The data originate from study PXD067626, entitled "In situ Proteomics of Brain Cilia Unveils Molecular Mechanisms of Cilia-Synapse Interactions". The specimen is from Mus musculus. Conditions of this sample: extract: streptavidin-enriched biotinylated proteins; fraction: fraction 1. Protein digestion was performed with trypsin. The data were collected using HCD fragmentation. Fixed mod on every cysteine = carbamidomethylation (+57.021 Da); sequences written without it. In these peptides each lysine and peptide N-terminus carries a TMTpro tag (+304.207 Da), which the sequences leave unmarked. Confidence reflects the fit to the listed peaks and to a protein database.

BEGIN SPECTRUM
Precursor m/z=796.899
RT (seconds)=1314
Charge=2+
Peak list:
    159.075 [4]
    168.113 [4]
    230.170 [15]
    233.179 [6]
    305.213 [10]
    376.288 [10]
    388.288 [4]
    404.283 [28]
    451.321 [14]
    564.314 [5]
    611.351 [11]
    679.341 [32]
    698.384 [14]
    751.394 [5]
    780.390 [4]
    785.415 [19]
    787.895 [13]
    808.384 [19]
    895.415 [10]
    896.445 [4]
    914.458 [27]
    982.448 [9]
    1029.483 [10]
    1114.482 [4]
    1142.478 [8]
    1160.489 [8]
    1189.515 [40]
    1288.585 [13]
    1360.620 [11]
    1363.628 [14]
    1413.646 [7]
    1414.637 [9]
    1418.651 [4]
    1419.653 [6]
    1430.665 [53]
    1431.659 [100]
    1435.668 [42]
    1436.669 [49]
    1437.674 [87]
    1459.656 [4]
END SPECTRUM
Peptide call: VCDESSCK (0.99)
Mods: only the fixed ones
Elemental formula: C52[13C]14H111N13[15N]4O23S2
Explained intensity: 40%
Backbone bonds with an ion: 7 of 7
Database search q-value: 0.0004
Measured neutral mass: 1591.783 Da
Order not shown by the fragments: none
Fragment matches: 451.321 is y1+; 611.351 is y2+; 698.384 is y3+; 785.415 is y4+; 914.458 is y5+; 1029.483 is y6+; 1189.515 is y7+; 404.283 is b1+; 564.314 is b2+; 679.341 is b3+; 808.384 is b4+; 895.415 is b5+; 982.448 is b6+; 1142.478 is b7+; 896.445 is y5-H2O+; 376.288 is a1+; 780.390 is a4+; 1114.482 is a7+; 787.895 is precursor-H2O++; 305.213 is whole tag